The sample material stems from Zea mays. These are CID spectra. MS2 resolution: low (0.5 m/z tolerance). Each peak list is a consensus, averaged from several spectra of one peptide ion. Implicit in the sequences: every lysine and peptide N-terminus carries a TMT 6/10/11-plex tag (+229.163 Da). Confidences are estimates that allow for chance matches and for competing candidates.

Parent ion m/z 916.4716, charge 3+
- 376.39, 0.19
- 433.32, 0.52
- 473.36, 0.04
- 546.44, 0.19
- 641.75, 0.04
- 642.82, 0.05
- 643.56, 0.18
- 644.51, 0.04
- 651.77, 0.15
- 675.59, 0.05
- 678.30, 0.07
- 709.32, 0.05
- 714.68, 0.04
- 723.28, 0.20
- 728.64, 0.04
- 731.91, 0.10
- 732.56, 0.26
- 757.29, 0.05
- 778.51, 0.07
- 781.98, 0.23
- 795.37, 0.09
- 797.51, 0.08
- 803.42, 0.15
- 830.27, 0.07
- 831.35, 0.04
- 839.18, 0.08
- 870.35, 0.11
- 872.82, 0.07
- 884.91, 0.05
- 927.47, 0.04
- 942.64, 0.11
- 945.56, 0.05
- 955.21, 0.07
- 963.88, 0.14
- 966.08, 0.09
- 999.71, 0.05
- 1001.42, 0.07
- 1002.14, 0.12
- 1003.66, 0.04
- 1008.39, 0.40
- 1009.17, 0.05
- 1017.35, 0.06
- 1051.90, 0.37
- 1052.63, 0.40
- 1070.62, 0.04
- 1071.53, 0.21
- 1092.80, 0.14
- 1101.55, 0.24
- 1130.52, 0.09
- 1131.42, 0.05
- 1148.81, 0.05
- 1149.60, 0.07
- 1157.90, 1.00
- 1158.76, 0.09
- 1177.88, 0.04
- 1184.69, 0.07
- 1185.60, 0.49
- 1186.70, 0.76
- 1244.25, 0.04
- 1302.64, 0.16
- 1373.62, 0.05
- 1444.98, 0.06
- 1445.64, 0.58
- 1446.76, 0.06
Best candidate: FTM[Oxidation]GLFENPYPDSSLAGELGK
ID confidence: confident
Chemical formula: C119[13C]8H193N25[15N]2O38S; Calculated mass: 2746.3930 Da; Intensity explained: 59%; Bond coverage: 12 of 20
Explained peaks:
- 376.39, 0.19 y1
- 433.32, 0.52 y2
- 473.36, 0.04 ?
- 546.44, 0.19 y3
- 641.75, 0.04 ?
- 642.82, 0.05 ?
- 643.56, 0.18 ?
- 644.51, 0.04 ?
- 651.77, 0.15 y11^2
- 675.59, 0.05 y4
- 678.30, 0.07 ?
- 709.32, 0.05 ?
- 714.68, 0.04 ?
- 723.28, 0.20 b10^2
- 728.64, 0.04 ?
- 731.91, 0.10 ?
- 732.56, 0.26 y5
- 757.29, 0.05 ?
- 778.51, 0.07 ?
- 781.98, 0.23 y13^2
- 795.37, 0.09 b5
- 797.51, 0.08 ?
- 803.42, 0.15 y6
- 830.27, 0.07 ?
- 831.35, 0.04 ?
- 839.18, 0.08 y14^2
- 870.35, 0.11 ?
- 872.82, 0.07 ?
- 884.91, 0.05 ?
- 927.47, 0.04 ?
- 942.64, 0.11 b6
- 945.56, 0.05 ?
- 955.21, 0.07 ?
- 963.88, 0.14 b15-H2O^2
- 966.08, 0.09 ?
- 999.71, 0.05 ?
- 1001.42, 0.07 ?
- 1002.14, 0.12 ?
- 1003.66, 0.04 y8
- 1008.39, 0.40 b16^2
- 1009.17, 0.05 ?
- 1017.35, 0.06 ?
- 1051.90, 0.37 ?
- 1052.63, 0.40 ?
- 1070.62, 0.04 ?
- 1071.53, 0.21 b7
- 1092.80, 0.14 b18-H2O^2
- 1101.55, 0.24 b18^2
- 1130.52, 0.09 ?
- 1131.42, 0.05 ?
- 1148.81, 0.05 ?
- 1149.60, 0.07 ?
- 1157.90, 1.00 b19^2
- 1158.76, 0.09 ?
- 1177.88, 0.04 ?
- 1184.69, 0.07 ?
- 1185.60, 0.49 b8
- 1186.70, 0.76 ?
- 1244.25, 0.04 ?
- 1302.64, 0.16 y11
- 1373.62, 0.05 ?
- 1444.98, 0.06 ?
- 1445.64, 0.58 b10
- 1446.76, 0.06 b10 isotope